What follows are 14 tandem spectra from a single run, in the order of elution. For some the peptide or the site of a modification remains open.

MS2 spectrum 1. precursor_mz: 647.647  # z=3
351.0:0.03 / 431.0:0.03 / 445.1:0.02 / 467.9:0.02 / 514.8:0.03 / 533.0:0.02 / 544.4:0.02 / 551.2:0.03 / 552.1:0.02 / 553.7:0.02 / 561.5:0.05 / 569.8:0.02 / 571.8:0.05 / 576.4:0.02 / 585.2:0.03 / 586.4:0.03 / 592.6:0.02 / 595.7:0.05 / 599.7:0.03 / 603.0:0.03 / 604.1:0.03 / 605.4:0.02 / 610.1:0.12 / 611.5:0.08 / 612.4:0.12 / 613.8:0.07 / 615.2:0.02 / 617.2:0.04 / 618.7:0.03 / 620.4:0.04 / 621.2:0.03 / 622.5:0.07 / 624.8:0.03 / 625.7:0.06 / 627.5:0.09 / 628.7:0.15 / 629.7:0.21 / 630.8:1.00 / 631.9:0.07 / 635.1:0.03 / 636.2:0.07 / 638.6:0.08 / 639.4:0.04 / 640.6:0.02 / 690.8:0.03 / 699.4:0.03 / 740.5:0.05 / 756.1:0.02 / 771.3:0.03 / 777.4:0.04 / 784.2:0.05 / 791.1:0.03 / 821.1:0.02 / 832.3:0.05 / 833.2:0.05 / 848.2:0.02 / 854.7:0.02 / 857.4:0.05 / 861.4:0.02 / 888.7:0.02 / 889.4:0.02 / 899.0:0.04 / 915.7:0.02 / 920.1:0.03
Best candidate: LNFSHGTH(cam)EYHAETIK
Est. probability: 40%
Other contenders: LNFSH(cam)GTHEYHAETIK (prob. 15%); LNFSHGTHE(cam)YHAETIK (prob. 15%)
These differ only in where the modification sits.
Fragment ions, assuming the first: y_15^3 (610.1), y_7 (861.4)

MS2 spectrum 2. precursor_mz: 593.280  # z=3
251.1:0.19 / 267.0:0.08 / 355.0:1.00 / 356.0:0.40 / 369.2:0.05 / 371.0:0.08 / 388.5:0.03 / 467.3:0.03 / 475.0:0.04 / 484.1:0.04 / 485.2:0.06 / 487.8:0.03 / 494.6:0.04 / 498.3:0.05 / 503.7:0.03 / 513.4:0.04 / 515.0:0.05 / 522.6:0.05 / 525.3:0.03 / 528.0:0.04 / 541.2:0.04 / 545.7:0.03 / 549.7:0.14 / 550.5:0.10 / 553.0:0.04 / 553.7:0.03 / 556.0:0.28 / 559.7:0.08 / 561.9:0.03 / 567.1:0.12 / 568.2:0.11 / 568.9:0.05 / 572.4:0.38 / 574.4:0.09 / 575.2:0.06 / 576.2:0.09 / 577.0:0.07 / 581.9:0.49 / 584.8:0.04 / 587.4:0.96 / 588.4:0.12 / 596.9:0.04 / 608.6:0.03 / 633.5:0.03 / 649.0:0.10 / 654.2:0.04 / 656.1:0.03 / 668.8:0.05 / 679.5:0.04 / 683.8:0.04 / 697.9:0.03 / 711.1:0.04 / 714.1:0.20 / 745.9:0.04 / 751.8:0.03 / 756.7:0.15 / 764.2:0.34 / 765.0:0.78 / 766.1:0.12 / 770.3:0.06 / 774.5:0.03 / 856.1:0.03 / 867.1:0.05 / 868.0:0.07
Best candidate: LHTDDELNWLD(cam)HGR
Est. probability: 25%
Other contenders: LHTDDE(cam)LNWLDHGR (prob. 10%); LHTDDELNWLDH(cam)GR (prob. 5%); LHTDD(cam)ELNWLDHGR (prob. 5%)
These differ only in where the modification sits.
Fragment ions, assuming the first: b_2 (251.1), y_3 (369.2), b_4 (467.3), y_4 (541.2), y_13^3 (556.0), parent-H2O^3 (587.4), y_11^2 (714.1), y_12^2 (764.2)

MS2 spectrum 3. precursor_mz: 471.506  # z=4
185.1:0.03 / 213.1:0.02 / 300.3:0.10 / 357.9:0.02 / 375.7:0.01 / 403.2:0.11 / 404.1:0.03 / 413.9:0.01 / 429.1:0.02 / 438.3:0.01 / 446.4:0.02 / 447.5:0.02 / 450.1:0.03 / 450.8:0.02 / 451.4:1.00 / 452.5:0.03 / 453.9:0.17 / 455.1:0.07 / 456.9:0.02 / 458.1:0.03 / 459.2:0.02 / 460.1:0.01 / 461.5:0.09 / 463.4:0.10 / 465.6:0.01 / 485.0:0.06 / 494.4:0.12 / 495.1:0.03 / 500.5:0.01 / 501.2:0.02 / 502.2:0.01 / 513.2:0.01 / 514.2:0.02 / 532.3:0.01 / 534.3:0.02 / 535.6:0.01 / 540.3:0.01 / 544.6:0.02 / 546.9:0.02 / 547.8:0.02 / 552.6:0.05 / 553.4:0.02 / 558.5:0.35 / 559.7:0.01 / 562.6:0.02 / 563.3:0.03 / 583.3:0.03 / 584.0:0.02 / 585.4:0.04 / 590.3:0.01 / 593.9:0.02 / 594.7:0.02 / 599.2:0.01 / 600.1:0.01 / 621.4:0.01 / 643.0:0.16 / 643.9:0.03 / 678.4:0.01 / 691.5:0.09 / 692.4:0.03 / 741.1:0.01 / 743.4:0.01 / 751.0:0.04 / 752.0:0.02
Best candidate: (cam)-GHYTIGKEIIDPVLDR
Est. probability: 25%
Other contenders: GHYTIGKE(cam)IIDPVLDR (prob. 15%); GHYTIGK(cam)EIIDPVLDR (prob. 15%); GH(cam)YTIGKEIIDPVLDR (prob. 10%)
These differ only in where the modification sits.
Fragment ions, assuming the first: y_5^2 (300.3), y_6^2 (357.9), y_3 (403.2), y_3 13C (404.1), b_12^3 (461.5), b_8-H2O^2 (463.4), b_13^3 (494.4), b_10^2 (585.4), b_11^2 (643.0), b_12^2 (691.5)

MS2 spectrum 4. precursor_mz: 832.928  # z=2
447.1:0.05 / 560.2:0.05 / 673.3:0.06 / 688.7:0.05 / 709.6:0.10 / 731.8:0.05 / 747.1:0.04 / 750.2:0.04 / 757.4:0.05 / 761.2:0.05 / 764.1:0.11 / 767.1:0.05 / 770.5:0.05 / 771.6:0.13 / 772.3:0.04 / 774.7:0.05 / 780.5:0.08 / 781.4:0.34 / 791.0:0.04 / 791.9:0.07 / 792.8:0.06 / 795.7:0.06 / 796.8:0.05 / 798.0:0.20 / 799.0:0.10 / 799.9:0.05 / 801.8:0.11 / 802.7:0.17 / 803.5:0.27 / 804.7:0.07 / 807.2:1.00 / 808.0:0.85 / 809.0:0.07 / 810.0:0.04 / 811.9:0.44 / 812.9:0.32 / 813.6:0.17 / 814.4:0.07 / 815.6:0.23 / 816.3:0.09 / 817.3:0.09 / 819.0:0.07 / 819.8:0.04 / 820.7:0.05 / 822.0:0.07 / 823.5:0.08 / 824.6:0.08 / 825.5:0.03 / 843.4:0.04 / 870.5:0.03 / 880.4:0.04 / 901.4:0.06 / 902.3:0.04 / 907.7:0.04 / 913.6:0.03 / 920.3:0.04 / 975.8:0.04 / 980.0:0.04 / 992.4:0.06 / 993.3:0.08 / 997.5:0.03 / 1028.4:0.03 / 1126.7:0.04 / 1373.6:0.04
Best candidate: (cam)-AYSGSQIDILIDQGK
Est. probability: 40%
Fragment ions: y_4 (447.1), y_5 (560.2), y_6 (673.3), b_7 (764.1), y_8 (901.4), y_8 13C (902.3), b_9 (992.4), y_9-NH3 (997.5), y_13 (1373.6)

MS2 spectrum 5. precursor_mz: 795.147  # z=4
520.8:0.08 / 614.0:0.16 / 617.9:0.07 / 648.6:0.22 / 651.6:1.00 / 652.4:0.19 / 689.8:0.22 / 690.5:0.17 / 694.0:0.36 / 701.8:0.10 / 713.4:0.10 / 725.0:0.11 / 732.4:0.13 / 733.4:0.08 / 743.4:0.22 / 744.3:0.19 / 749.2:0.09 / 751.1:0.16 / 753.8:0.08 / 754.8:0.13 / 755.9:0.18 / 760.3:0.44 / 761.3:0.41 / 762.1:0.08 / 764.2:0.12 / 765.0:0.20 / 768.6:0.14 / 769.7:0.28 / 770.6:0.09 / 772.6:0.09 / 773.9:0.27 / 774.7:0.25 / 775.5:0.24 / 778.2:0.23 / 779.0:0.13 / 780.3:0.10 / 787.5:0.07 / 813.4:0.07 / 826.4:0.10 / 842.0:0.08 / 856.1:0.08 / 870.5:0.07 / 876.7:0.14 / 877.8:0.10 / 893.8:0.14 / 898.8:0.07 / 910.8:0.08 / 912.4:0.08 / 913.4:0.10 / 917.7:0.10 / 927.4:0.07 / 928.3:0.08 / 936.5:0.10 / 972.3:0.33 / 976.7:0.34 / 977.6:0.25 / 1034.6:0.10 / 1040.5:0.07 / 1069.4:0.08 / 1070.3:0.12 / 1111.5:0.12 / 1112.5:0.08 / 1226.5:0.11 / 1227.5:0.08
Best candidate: KIDAAQNWLADPN(deam)GGPEGEEQIRGALAEAR
Est. probability: 40%
Fragment ions: b_9^2 (520.8), b_11^2 (614.0), y_19^3 (651.6), a_7 or y_21^3 (713.4), y_14^2 (765.0), y_8-NH3 (826.4), y_16^2 (842.0), y_17^2 (870.5), b_8 (927.4), y_18^2 (928.3), y_19^2 (976.7), b_9 (1040.5), y_21^2 (1069.4), b_10 or b_21^2 (1111.5), b_11 (1226.5), b_11 13C (1227.5)

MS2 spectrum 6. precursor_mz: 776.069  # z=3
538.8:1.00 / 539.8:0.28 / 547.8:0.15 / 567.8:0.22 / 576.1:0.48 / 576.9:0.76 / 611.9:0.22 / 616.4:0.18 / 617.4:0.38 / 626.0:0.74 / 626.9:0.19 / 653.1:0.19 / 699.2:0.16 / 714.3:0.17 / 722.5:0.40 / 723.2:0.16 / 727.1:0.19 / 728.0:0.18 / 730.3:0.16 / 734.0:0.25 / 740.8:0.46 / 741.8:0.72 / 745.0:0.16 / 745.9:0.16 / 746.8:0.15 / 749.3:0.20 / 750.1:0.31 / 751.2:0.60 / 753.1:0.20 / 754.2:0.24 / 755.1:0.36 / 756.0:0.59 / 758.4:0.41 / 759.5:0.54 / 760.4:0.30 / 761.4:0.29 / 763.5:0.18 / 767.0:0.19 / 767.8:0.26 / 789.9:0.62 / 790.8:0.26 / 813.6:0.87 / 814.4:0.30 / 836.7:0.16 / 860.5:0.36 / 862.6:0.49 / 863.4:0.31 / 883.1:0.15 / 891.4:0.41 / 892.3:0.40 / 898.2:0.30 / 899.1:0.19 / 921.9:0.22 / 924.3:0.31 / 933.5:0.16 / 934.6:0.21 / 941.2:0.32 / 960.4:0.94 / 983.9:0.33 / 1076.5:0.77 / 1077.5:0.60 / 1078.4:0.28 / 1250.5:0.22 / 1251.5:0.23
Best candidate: unidentified

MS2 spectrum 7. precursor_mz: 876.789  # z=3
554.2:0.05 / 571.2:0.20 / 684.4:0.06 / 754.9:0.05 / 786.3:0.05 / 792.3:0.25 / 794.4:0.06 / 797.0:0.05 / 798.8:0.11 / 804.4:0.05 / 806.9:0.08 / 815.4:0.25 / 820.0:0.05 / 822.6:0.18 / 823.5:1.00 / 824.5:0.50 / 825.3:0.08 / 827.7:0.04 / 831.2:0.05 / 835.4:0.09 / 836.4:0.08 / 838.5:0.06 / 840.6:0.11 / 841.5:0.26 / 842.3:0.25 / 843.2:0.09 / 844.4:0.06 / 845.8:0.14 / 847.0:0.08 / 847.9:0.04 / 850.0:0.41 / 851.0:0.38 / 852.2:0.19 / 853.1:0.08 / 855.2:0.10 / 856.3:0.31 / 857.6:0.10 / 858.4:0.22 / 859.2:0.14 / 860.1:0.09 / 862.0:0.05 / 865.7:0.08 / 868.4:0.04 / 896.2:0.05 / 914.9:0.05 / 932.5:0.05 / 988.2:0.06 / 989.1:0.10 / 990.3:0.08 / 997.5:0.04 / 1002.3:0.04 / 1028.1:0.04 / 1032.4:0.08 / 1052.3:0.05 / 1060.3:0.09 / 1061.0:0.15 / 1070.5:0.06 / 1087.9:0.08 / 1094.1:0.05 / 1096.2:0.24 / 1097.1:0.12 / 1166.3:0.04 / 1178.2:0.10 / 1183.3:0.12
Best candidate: (cam)-C(cam)GYAGSNFPEHIFPALVGRPIIR
Est. probability: 25%
Fragment ions: y_15^2 (858.4), b_18^2 (988.2), y_19^2 (1061.0), y_20^2 (1096.2)

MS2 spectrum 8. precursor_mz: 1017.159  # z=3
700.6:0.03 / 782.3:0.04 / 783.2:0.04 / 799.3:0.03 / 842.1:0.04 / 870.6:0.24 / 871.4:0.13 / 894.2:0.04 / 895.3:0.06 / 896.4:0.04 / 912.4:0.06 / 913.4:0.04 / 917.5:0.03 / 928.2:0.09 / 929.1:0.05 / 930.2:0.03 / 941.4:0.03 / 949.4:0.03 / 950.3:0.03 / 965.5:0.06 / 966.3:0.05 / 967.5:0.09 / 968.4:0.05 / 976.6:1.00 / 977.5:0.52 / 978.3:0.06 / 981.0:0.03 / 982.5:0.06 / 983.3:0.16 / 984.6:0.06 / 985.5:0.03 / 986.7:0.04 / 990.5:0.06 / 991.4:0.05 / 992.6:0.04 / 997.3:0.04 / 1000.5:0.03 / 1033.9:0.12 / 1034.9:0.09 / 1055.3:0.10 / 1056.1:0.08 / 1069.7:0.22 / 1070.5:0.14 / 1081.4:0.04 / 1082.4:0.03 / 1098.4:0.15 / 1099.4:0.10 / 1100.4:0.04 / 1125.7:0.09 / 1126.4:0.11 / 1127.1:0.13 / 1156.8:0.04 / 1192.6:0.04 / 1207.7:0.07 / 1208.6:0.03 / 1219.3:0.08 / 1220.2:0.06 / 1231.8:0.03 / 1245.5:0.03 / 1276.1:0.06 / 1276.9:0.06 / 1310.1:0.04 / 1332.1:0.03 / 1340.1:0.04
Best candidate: IDAAQNWLADPN(deam)GGPEGEEQIRGALAEAR
Est. probability: 40%
Fragment ions: b_7 (799.3), y_17^2 (870.6), b_8 (912.4), b_8 13C (913.4), y_18^2 (928.2), b_9-H2O (965.5), y_19-H2O^2 (967.5), y_19^2 (976.6), b_9 or b_19^2 (983.3), y_20^2 (1033.9), y_21^2 (1069.7), b_10 (1098.4), b_10 13C (1099.4), y_22^2 (1126.4), y_24^2 (1276.1)

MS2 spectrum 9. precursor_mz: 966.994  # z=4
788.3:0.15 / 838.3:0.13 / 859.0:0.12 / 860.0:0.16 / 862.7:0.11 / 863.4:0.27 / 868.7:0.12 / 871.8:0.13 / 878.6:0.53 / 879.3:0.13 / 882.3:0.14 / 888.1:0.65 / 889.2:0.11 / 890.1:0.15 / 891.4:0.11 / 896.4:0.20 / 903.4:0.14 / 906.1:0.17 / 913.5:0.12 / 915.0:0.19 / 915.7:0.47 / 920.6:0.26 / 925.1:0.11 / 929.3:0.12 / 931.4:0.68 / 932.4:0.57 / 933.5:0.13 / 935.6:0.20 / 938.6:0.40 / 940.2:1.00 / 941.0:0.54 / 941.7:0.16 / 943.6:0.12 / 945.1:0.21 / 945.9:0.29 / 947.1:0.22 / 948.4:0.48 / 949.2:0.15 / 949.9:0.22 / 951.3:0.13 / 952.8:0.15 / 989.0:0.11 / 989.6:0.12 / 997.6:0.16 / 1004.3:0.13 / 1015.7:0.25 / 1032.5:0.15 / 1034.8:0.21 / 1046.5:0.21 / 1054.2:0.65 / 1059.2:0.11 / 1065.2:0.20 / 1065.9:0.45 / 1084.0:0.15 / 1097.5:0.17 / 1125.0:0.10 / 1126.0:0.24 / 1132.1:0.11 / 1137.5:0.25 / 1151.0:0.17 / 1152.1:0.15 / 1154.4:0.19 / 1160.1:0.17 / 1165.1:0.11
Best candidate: unassigned

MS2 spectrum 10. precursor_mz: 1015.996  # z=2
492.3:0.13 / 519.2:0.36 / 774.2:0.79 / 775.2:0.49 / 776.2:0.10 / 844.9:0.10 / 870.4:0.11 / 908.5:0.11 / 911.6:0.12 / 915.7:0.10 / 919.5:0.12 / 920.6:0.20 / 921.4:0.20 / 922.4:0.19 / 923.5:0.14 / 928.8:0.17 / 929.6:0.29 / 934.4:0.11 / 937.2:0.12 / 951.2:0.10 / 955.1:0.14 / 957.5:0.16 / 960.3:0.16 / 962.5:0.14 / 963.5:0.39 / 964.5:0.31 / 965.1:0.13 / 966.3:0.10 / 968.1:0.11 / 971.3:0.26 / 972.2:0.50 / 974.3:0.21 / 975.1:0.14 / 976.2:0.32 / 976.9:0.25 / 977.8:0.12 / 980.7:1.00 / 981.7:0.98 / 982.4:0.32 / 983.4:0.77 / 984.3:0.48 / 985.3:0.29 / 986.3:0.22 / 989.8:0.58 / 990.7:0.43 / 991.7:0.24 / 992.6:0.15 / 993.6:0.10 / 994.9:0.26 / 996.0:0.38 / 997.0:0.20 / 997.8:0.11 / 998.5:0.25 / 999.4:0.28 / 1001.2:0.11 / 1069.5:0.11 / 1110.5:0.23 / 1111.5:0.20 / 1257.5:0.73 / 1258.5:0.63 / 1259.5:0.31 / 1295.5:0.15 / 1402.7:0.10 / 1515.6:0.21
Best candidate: (cam)-FLLDHQGELFPSTDAQGV
Est. probability: 25%
Other contenders: FLLDHQGE(cam)LFPSTDAQGV (prob. 5%); FLLDH(cam)QGELFPSTDAQGV (prob. 5%)
These differ only in where the modification sits.
Fragment ions, assuming the first: y_8 (774.2), y_8 13C (775.2), y_9 (921.4), b_9 (1110.5), b_9 13C (1111.5), b_10 (1257.5), b_10 13C (1258.5)

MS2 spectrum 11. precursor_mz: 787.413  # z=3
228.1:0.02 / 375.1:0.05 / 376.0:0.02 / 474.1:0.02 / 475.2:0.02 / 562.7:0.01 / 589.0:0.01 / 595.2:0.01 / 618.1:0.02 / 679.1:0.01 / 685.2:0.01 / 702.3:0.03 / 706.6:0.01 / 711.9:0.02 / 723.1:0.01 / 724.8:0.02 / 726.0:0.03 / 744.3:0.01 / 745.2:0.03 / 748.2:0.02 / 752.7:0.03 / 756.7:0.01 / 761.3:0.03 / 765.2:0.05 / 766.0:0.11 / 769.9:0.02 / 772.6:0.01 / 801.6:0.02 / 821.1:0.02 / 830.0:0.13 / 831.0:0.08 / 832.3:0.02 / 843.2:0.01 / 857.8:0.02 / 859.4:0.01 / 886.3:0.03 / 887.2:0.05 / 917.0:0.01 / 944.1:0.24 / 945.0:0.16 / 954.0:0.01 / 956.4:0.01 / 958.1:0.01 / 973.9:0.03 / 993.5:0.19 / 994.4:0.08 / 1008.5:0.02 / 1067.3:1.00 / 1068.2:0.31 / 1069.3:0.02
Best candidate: (cam)-AVFVDLEPTVIDEIRNGPYR
Est. probability: 35%
Fragment ions: b_2 (228.1), b_3 (375.1), b_6 (702.3), y_6-NH3 (745.2), y_13^2 (765.2), y_14-H2O^2 (821.1), y_14^2 (830.0), y_15^2 (886.3), y_16^2 (944.1), y_17^2 (993.5), y_18^2 (1067.3)

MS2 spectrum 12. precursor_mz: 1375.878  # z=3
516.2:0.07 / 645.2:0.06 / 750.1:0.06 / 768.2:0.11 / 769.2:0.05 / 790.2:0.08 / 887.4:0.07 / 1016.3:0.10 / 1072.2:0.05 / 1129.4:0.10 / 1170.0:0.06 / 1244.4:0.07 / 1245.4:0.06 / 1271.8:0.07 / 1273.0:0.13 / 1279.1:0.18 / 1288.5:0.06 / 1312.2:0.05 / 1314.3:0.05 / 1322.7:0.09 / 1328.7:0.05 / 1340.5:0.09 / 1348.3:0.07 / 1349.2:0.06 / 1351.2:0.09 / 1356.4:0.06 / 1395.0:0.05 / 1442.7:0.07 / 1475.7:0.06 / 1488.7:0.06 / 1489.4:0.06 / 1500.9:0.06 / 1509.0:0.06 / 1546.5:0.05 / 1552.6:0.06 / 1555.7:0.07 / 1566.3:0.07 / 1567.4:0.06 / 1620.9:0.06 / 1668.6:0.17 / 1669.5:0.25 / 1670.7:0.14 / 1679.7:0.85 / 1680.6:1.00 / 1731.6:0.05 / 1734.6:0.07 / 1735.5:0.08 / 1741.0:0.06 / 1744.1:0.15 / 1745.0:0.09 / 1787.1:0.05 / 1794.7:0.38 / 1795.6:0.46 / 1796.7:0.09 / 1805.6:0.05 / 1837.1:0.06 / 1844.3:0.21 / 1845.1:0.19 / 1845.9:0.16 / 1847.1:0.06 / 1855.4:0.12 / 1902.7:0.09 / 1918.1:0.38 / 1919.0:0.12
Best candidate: YQFVTEPEDEEDEEDEEEEEDDEDLEELEVLER, carrying a sodium ion in place of a proton (+21.982 Da) at an undetermined site
Est. probability: 90%
Fragment ions: y_4 (516.2), y_5 (645.2), b_6-H2O (750.1), b_6 (768.2), b_6 13C (769.2), y_7 (887.4), y_8 (1016.3), y_9 (1129.4), y_10 (1244.4), y_10 13C (1245.4), y_21^2 (1322.7), y_12 (1488.7), y_24^2 (1509.0), b_25-H2O^2 (1546.5), y_25^2 (1566.3), y_27^2 (1679.7), b_28^2 (1741.0), y_28^2 (1744.1), y_29^2 (1794.7), b_29^2 (1805.6), y_30^2 (1844.3), b_15 or b_30^2 (1855.4), b_31-H2O^2 (1902.7), y_31^2 (1918.1)

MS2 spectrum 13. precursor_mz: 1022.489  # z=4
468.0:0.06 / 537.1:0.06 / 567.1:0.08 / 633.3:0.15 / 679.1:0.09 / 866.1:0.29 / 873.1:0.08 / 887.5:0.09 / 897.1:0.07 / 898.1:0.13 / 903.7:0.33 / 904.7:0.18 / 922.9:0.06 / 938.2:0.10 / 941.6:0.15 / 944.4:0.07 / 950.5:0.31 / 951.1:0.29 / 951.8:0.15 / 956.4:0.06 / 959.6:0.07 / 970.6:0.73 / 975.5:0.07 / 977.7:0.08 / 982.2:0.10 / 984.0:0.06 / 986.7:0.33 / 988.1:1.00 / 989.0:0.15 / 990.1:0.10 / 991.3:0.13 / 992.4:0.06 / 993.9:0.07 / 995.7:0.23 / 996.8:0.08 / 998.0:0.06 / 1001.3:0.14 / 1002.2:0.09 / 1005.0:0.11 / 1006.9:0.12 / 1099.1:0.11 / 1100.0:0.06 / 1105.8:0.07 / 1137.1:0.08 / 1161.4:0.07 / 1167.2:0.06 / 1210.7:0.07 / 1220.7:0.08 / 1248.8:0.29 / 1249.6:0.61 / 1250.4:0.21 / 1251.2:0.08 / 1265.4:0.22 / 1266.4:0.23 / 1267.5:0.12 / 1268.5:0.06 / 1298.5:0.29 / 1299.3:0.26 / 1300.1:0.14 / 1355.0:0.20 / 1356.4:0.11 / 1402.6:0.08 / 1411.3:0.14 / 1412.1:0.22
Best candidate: unassigned

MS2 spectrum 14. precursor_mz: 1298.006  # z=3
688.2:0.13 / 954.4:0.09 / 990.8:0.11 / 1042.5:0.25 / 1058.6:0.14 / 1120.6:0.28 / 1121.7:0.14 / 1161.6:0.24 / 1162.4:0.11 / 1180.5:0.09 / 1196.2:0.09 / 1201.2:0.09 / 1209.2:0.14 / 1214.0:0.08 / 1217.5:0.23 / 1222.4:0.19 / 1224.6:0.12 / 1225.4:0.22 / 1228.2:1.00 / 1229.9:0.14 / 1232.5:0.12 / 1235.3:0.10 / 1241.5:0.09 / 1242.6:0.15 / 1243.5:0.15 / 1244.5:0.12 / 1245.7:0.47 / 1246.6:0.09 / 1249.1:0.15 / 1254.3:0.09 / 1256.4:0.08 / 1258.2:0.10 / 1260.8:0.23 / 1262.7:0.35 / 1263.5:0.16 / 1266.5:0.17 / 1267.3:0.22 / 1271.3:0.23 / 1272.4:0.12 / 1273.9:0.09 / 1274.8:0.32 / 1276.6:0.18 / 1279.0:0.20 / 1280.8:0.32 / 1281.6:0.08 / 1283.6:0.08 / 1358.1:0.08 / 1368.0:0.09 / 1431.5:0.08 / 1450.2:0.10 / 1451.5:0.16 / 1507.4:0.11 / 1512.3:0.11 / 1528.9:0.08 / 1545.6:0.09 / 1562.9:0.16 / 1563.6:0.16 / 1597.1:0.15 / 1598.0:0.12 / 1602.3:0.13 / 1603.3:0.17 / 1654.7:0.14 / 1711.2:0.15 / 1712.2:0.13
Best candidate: none found

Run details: Digestion enzyme: trypsin. For these spectra the fragmentation method was CID. Expect fragment mass errors of up to 0.5 m/z.